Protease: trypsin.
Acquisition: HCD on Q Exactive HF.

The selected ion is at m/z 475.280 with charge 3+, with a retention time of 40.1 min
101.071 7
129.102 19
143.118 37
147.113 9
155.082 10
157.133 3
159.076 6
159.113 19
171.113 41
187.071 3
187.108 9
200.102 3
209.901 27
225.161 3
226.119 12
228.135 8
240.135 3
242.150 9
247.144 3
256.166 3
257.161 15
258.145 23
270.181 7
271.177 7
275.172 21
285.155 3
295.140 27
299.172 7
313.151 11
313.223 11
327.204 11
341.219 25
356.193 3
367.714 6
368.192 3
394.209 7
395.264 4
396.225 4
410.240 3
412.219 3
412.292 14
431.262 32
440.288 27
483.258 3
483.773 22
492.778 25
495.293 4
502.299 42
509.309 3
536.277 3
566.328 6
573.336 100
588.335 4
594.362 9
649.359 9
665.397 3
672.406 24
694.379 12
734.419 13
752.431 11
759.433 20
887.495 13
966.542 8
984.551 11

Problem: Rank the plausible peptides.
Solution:
#1 VALGVPGASVAAGVQK: secure

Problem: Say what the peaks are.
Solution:
| m/z | ion |
|---|---|
| 147.113 | y1 |
| 275.172 | y2 |
| 431.262 | y4 |
| 502.299 | y5 |
| 573.336 | y6 |
| 672.406 | y7 |
| 759.433 | y8 |
| 887.495 | y10 |
| 984.551 | y11 |
| 492.778 | y11 2+ |
| 171.113 | b2 |
| 341.219 | b4 |
| 440.288 | b5 |
| 594.362 | b7 |
| 665.397 | b8 |
| 752.431 | b9 |
| 129.102 | y1-H2O |
| 257.161 | y2-H2O |
| 258.145 | y2-NH3 |
| 966.542 | y11-H2O |
| 483.773 | y11-H2O 2+ |
| 734.419 | b9-H2O |
| 143.118 | a2 |
| 313.223 | a4 |
| 412.292 | a5 |
| 155.082 | internal-PG |
| 159.076 | internal-AS |
| 159.113 | internal-SV-CO |
| 187.108 | internal-SV |
| 200.102 | internal-AAG |
| 226.119 | internal-PGA |
| 228.135 | internal-VQ |
| 242.150 | internal-ALG |
| 270.181 | internal-LGV |
| 285.155 | internal-GVQ |
| 299.172 | internal-VAAG |
| 313.151 | internal-PGAS |
| 356.193 | internal-AGVQ |
| 412.219 | internal-PGASV |
| 483.258 | internal-PGASVA |
| 101.071 | Q immonium |

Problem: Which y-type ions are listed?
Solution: y1, y2, y4, y5, y6, y7, y8, y10 and y11.

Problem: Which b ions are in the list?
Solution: b2, b4, b5, b7, b8 and b9.

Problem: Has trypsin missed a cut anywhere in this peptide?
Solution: No site was missed.

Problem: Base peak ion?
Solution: m/z 573.336 is due to y6, that is, the last 6 residues (AAGVQK), charge 1+.